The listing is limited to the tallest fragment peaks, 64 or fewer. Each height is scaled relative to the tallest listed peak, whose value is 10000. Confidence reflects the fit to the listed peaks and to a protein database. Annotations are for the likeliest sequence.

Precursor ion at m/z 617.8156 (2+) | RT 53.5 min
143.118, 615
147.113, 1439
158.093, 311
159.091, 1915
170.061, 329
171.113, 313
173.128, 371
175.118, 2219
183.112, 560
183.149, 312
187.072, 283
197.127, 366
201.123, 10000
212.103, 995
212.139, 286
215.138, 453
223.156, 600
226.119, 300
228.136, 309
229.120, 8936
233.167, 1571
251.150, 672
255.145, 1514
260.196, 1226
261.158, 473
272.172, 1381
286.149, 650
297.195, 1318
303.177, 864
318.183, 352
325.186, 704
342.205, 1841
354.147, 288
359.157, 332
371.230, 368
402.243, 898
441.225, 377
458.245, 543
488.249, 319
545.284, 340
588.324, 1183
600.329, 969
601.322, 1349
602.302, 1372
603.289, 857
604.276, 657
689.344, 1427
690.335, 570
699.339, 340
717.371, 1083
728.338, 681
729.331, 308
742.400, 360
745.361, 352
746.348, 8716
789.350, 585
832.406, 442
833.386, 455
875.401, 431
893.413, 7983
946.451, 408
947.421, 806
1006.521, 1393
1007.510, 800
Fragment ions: {"y1 +R": 175.118, "y2 +P": 272.172, "y3 +W": 458.245, "y4 +S": 545.284, "y5 +G": 602.302, "y6 +S": 689.344, "y7 +G": 746.348, "y8 +F": 893.413, "y9 +L": 1006.521, "b2 +DL": 229.120, "b3 +L": 342.205, "b7": 690.335, "y1-NH3": 158.093, "y2-NH3": 255.145, "y3-NH3": 441.225, "y7-H2O": 728.338, "y7-NH3": 729.331, "y8-H2O": 875.401, "a2": 201.123, "LF-CO internal": 233.167, "LF internal": 261.158, "LFG internal": 318.183, "immonium W": 159.091}
Putative peptide: DLLFGSGSWPR
Reliability: 0.99
Cleavages seen: 9 of 10
Protein's organism: Homo sapiens

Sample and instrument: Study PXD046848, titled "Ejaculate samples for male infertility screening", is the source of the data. Sample from Homo sapiens. Enzyme: trypsin. Data acquired on Q Exactive HF.